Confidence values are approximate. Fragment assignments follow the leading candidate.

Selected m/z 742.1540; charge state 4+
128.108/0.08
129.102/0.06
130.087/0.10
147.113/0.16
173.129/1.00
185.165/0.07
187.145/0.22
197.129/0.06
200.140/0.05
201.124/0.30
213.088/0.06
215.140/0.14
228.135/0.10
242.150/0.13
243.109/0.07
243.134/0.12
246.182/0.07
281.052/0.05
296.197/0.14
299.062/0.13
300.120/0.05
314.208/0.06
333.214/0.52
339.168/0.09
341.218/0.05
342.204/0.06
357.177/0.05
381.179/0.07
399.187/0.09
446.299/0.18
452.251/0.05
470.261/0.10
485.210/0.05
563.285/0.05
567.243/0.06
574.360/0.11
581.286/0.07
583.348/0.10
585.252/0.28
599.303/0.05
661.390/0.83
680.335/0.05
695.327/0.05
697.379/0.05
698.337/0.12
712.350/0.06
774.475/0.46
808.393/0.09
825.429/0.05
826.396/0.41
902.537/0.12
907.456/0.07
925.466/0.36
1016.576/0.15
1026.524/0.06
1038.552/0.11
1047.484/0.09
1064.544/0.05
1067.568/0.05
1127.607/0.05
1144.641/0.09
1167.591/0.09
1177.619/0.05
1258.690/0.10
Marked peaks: y1 (147.113) | y2 (246.182) | y3 (333.214) | y4 (446.299) | y5 (574.360) | y6 (661.390) | y7 (774.475) | y8 (902.537) | y9 (1016.576) | y10 (1144.641) | y11 (1258.690) | b2 (201.124) | b6 (599.303) | b10 (1026.524) | y1-H2O (129.102) | y1-NH3 (130.087) | y4-NH3++ (215.140) | y10-NH3 (1127.607) | a2 (173.129) | internal-QV-CO (200.140) | internal-PD (213.088) | internal-QV (228.135) | internal-LQ (242.150) | internal-NQ (243.109) | internal-EL (243.134) | internal-PDS (300.120) | internal-ELN-H2O (339.168) | internal-LQV (341.218) | internal-VIE (342.204) | internal-ELN (357.177) | internal-PDSV (399.187) | internal-ELQV (470.261) | internal-NQNQ (485.210) | internal-PDSVGE (585.252)
First choice: SIPDSVGELQVIELNLNQNQISQISVK [99%]
Mass error: +3.4 ppm; Intensity explained: 67%; Cleavages seen: 14 of 26; Source protein: Leucine-rich repeat-containing protein 57 (LRRC57, Q8N9N7); Protein positions: 145-171; Taxon: Homo sapiens; Neutral mass: 2964.587 Da

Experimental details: The sample was prepared from Homo sapiens. Digestion enzyme: trypsin. Fragmentation by HCD.